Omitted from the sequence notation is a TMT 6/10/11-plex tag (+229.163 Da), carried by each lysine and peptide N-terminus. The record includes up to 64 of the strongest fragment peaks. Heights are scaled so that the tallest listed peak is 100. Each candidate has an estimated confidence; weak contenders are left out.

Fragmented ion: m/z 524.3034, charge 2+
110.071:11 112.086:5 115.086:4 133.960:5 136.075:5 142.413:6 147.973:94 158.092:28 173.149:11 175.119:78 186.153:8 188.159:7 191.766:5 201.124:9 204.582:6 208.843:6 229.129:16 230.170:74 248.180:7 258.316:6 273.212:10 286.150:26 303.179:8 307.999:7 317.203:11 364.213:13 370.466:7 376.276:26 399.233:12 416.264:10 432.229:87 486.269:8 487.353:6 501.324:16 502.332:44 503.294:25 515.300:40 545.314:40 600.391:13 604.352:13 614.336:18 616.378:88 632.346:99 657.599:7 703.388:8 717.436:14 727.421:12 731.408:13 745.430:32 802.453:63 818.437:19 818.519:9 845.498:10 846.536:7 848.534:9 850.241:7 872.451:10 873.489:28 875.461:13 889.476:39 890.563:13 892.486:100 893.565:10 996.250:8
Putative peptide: SDLSLGAR
Conf.: very high
Modified residues: only the fixed ones
Precursor mass error: -0.1 ppm
Explained intensity: 60%
Peak assignments: [(112.086, "imm(R-NH3)"), (158.092, "y1-NH3"), (175.119, "y1"), (201.124, "LS internal"), (229.129, "y2-NH3"), (230.170, "whole tag"), (286.150, "y3-NH3"), (303.179, "y3"), (317.203, "b1"), (399.233, "y4-NH3"), (416.264, "y4"), (432.229, "b2"), (486.269, "y5-NH3"), (503.294, "y5"), (515.300, "precursor-H2O²⁺"), (545.314, "b3"), (604.352, "a4"), (614.336, "b4-H2O"), (616.378, "y6"), (632.346, "b4"), (717.436, "a5"), (727.421, "b5-H2O"), (731.408, "y7"), (745.430, "b5"), (802.453, "b6"), (845.498, "a7"), (873.489, "b7")]

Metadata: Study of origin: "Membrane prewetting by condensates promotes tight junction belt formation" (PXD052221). The sample was taken from Canis lupus familiaris. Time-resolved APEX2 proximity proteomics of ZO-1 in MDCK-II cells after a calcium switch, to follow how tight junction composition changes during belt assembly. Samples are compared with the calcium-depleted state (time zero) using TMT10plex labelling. Sample details: strain: MDCK-II. Digested with trypsin. The spectra were recorded on Orbitrap Fusion Lumos.